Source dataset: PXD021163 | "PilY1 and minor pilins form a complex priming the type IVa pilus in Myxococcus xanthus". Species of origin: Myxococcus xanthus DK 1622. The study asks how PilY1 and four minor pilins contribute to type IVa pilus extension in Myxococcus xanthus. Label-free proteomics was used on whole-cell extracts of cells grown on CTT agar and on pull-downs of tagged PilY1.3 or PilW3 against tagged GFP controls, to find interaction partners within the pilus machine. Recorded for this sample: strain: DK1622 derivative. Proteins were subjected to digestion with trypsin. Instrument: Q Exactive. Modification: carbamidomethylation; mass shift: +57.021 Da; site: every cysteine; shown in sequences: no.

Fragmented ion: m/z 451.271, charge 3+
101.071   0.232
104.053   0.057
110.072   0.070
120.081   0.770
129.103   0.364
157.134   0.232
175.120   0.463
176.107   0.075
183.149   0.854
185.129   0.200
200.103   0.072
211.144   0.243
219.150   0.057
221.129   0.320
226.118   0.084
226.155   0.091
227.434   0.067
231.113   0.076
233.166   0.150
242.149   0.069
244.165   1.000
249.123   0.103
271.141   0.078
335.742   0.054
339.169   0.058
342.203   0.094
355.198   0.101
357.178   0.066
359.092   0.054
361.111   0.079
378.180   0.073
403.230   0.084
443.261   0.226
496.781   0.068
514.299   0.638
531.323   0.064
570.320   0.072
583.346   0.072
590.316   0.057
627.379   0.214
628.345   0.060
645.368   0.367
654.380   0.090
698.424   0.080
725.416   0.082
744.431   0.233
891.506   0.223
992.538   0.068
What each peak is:
y2 +PK 244.165
y4 +AQ 443.261
y5 +A 514.299
y6 +L 627.379
y7 +A 698.424
b2 +QL 242.149
b3 +D 357.178
b5 +LL 583.346
b6 +A 654.380
b7 +A 725.416
y1-H2O 129.103
y2-H2O 226.155
y3-NH3 355.198
b3-H2O 339.169
a1 101.071
internal-AAQ 271.141
internal-LDL 342.203
Proposed peptide: QLDLLAALAAQPK
Certainty: confident
PTMs: none
Matched intensity: 39%
Cleavages seen: 8 of 12
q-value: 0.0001
From protein: Tetratricopeptide repeat protein (MXAN_5499, Q1D131)
Protein positions: 89-101
Taxon: Myxococcus xanthus
Measured neutral mass: 1350.791 Da
Stretches of unproven order: Q1-L2, A10-Q11, P12-K13